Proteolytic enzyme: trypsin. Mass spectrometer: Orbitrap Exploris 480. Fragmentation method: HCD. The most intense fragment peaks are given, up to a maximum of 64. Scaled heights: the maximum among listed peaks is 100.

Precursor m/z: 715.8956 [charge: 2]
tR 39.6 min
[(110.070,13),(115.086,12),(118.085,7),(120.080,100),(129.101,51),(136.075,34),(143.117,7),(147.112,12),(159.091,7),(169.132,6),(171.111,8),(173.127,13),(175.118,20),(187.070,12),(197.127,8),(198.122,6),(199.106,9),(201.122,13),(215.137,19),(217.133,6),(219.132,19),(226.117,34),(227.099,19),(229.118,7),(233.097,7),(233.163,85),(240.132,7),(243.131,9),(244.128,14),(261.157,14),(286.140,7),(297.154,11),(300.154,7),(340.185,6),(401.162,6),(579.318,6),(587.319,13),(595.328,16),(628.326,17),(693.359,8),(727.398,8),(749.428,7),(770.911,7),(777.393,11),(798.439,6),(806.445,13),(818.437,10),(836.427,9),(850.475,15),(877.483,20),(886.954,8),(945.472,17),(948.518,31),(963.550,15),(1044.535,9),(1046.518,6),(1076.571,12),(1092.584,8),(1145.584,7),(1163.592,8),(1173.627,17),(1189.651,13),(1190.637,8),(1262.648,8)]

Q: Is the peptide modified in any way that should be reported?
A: No modification to report.

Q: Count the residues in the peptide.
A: 13 residues in total.

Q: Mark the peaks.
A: y1 = 175.118 | y4 = 579.318 | y5 = 693.359 | y6 = 806.445 | y7 = 877.483 | y8 = 948.518 | y9 = 1076.571 | y10 = 1173.627 | y10++ = 587.319 | b3-H2O = 240.132 | Imm-Y = 136.075

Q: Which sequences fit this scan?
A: SGLPQAALNYIQR
P(correct): 0.90
Alternative assignments: n/a